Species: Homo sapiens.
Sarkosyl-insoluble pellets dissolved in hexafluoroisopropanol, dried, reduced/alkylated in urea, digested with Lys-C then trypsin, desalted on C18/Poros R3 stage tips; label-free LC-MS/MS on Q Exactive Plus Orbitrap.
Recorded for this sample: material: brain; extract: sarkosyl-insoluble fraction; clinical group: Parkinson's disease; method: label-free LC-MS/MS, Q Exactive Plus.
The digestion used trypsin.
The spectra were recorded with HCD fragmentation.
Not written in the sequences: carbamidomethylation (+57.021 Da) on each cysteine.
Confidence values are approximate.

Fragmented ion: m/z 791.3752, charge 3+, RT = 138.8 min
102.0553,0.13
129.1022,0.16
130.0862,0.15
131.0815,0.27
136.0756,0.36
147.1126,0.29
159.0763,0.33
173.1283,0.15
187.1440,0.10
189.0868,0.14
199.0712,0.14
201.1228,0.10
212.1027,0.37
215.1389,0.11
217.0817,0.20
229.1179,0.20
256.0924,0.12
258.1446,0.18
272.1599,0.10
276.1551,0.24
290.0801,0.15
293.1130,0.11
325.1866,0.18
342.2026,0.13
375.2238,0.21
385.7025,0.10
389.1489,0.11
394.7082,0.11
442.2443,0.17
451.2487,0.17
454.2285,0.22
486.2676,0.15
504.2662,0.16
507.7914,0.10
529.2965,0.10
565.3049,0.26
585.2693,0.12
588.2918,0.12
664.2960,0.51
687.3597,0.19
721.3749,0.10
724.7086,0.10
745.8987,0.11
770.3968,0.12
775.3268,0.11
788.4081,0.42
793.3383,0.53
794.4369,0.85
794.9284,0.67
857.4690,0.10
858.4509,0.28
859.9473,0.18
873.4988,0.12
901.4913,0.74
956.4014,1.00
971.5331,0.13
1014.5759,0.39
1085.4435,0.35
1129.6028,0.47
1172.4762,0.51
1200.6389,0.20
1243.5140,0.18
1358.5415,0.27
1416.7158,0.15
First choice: SAICRVTLLDASEYECEVEK
How sure: 99%
PTMs: only the fixed ones
Precursor error: +0.1 ppm
Bond coverage: 17 of 19
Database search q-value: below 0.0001
From protein: Band 4.1-like protein 1 (EPB41L1, Q9H4G0)
Location: 96-115
Residues the ladder does not order: S1-A2, C4-R5
Annotation: 102.0553 -> Imm-E, 129.1022 -> y1-H2O, 130.0862 -> y1-NH3, 131.0815 -> a2, 136.0756 -> Imm-Y, 147.1126 -> y1, 159.0763 -> b2, 173.1283 -> int. VT-CO, 187.1440 -> int. TL-CO, 189.0868 -> int. SE-CO, 199.0712 -> int. SE-H2O, 201.1228 -> int. VT, 215.1389 -> int. TL, 217.0817 -> int. SE, 229.1179 -> int. LD, 258.1446 -> y2-H2O, 272.1599 -> b3, 276.1551 -> y2, 290.0801 -> int. EC, 293.1130 -> int. EY, 342.2026 -> int. LLD, 375.2238 -> y3, 385.7025 -> b7-H2O 2+, 389.1489 -> int. CEV, 394.7082 -> b7 2+, 442.2443 -> b8-H2O 2+, 451.2487 -> b8 2+, 504.2662 -> y4, 507.7914 -> b9 2+, 565.3049 -> b10 2+, 588.2918 -> b5, 664.2960 -> y5, 687.3597 -> b6, 770.3968 -> b7-H2O, 775.3268 -> y6-H2O, 788.4081 -> b7, 793.3383 -> y6, 873.4988 -> a8, 901.4913 -> b8, 956.4014 -> y7, 1014.5759 -> b9, 1085.4435 -> y8, 1129.6028 -> b10, 1172.4762 -> y9, 1200.6389 -> b11, 1243.5140 -> y10, 1358.5415 -> y11, 1416.7158 -> b13